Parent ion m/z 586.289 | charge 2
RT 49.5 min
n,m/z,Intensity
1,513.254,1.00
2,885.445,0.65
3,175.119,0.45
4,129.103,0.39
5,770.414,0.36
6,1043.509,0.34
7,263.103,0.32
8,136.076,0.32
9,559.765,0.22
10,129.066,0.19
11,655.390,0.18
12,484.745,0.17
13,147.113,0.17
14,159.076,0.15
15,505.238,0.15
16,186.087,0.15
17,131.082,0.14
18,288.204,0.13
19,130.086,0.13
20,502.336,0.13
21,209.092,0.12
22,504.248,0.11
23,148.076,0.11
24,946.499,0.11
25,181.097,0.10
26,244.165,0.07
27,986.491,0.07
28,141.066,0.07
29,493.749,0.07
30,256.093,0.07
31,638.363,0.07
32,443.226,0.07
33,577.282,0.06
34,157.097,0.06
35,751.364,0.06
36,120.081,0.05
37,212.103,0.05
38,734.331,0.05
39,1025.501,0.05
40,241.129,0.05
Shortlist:
1. GAGTDDH[Oxidation]TLIR (strong, 90%)
PTMs: oxidation on H7; Chemical formula: C47H78N16O19; Matched intensity: 62%; Cleavages seen: 8 of 10; Organism: Homo sapiens; Precursor neutral mass: 1170.563 Da; Stretches of unproven order: G1-A2, T8-L9
Peak annotations:
175.119 y1+
288.204 y2+
502.336 y4+
655.390 y5+
770.414 y6+
885.445 y7+
443.226 y7++
986.491 y8+
493.749 y8++
1043.509 y9+
129.066 b2+
186.087 b3+
638.363 y5-NH3+
484.745 y8-H2O++
1025.501 y9-H2O+
513.254 y9-H2O++
577.282 precursor-H2O++
131.082 GT-CO internal
141.066 GT-H2O internal
159.076 GT internal

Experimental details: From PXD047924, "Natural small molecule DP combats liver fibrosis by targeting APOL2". Sample organism: Homo sapiens. Experimental condition: strain: LX-2; material: hepatic stellate cell lysate (in vitro labeling); comparison: 10 µM DP-PT probe versus no-probe control. Proteolysis: trypsin. Acquisition: HCD on Q Exactive.